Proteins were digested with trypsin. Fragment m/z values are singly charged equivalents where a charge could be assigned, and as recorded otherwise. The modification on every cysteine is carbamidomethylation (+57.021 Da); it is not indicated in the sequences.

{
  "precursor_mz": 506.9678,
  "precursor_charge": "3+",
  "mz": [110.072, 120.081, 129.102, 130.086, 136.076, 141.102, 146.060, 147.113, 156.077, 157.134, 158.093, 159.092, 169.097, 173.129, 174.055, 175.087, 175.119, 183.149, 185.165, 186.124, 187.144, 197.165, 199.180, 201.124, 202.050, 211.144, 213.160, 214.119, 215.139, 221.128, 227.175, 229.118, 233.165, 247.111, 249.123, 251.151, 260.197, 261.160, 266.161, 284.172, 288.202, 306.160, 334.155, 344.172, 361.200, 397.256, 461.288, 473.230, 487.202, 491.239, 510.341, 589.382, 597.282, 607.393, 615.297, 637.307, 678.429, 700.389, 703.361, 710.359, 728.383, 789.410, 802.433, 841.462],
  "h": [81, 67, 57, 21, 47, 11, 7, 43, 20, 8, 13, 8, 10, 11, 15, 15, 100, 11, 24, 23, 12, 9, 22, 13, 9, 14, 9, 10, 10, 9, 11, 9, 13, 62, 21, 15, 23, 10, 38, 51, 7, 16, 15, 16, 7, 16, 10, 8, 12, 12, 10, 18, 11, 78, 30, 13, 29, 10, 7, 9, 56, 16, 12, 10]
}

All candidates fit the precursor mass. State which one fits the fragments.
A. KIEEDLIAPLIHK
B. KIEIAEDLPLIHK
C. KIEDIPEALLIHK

A, KIEEDLIAPLIHK. Matches among the b and y ions: 9 for A, 5 for B and 4 for C.

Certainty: very strong, 99%
Fragment matches:
  147.113 y1
  284.172 y2
  397.256 y3
  510.341 y4
  607.393 y5
  678.429 y6
  615.297 b5
  728.383 b6
  841.462 b7
  129.102 y1-18
  130.086 y1-17
  266.161 y2-18
  597.282 b5-18
  700.389 a6
  461.288 internal-PLIH
  487.202 internal-IEED
  110.072 Imm-H